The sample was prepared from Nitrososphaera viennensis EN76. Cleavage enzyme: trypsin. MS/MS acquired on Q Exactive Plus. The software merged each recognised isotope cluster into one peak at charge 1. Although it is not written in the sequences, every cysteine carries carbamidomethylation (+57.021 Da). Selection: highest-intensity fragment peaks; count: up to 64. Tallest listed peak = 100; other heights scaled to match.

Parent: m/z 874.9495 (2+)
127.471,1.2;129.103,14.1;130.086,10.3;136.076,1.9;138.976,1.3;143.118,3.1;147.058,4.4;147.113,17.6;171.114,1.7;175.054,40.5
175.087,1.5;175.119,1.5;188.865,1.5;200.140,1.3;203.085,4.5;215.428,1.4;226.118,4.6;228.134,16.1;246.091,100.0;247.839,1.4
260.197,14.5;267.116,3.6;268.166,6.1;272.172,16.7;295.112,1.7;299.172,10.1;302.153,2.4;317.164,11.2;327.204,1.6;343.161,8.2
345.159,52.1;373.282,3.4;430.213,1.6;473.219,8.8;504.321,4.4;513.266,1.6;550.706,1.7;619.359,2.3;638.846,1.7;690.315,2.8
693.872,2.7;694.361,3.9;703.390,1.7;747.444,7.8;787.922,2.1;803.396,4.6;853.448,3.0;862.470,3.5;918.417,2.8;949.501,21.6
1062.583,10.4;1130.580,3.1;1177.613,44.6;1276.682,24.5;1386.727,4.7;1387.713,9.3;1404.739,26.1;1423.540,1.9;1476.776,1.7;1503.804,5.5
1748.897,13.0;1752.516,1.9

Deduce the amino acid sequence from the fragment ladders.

Taking the precursor at m/z 874.9495 with its charge of 2+, we get a neutral mass of 1747.884 Da.

The y ladder begins at 19.018 (water plus a proton) and is read from the C-terminus:
y1 147.113: +128.095 = K
y2 260.197: +113.084 = L/I
y3 373.282: +113.085 = L/I
y4 504.321: +131.039 = M
y6 747.444: +243.123 = possibly D + K, or R + S
y7 862.470: +115.026 = D
y8 949.501: +87.031 = S
y9 1062.583: +113.082 = L/I
y10 1177.613: +115.030 = D
y11 1276.682: +99.069 = V
y12 1404.739: +128.057 = Q
y13 1503.804: +99.065 = V
Beyond the last y ion, up to the whole peptide (MH+): 245.09 = possibly M + N

b fragments, read from the N-terminus, starting with one proton (1.007):
b ion 175.054: +174.047 = possibly S + S
b ion 246.091: +71.037 = A
b ion 345.159: +99.068 = V
b ion 473.219: +128.060 = Q

That gives <gap 174.047>AVQVDLSD<gap 243.123>MLLK; these steps do not settle the rest. L is written for L/I.

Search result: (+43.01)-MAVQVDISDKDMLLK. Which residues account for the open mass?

174.047: (+43.01)-M, 174.046 by calculation
243.123: KD, 243.122 by calculation
Calculated mass 1747.885 Da; observed 1747.884 Da.

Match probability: 0.90
Peak assignments:
mz,ion
246.091,b2
345.159,b3
1177.613,y10
175.054,b1
1404.739,y12
1276.682,y11
949.501,y8
147.113,y1
228.134,int(VQ)
260.197,y2
129.103,y1-H2O
1748.897,parent
317.164,a3
1062.583,y9
130.086,y1-NH3
299.172,int(AVQ)
1387.713,y12-NH3
473.219,b4
343.161,int(QVD)
747.444,y6
1503.804,y13
1386.727,y12-H2O
147.058,a1
504.321,y4
694.361,y12-NH3++
862.470,y7
373.282,y3
143.118,int(AV-CO)
693.872,y12-H2O++
787.922,y14++
638.846,y11++
171.114,int(AV)
327.204,int(VQV)
200.140,int(VQ-CO)